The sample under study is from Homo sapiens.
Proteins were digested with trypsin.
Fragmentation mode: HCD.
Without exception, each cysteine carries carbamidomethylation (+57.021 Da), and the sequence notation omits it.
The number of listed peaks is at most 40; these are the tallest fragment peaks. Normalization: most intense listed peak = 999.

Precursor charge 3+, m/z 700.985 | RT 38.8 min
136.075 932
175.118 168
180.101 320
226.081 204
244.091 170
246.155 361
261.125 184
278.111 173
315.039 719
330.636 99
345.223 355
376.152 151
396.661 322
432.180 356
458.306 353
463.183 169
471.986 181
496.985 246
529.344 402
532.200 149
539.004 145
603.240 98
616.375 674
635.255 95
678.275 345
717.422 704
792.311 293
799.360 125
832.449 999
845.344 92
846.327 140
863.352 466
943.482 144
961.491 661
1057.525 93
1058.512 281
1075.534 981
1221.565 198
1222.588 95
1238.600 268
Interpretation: IM(ox)DSSQNAYNEDTSALVAR (prob. 0.99)
Modified residues: oxidation on M2
Theoretical neutral mass: 2099.9430 Da
Protein: DNA replication complex GINS protein PSF3 (GINS3, Q9BRX5)
Residues: 149-167
Observed mass: 2099.933 Da
Stretches of unproven order: I1-M2, S5-Q6
Annotation:
immonium Y 136.075
y1 175.118
internal-NE-H2O 226.081
internal-NE 244.091
y2 246.155
b2 261.125
internal-YN 278.111
y3 345.223
b3 376.152
y4 458.306
b4 463.183
y5 529.344
b5-H2O 532.200
y6 616.375
b6 678.275
y7 717.422
b7 792.311
y8 832.449
b8-H2O 845.344
b8-NH3 846.327
b8 863.352
y9-H2O 943.482
y9 961.491
y10-H2O 1057.525
y10-NH3 1058.512
y10 1075.534
y11-NH3 1221.565
y11 1238.600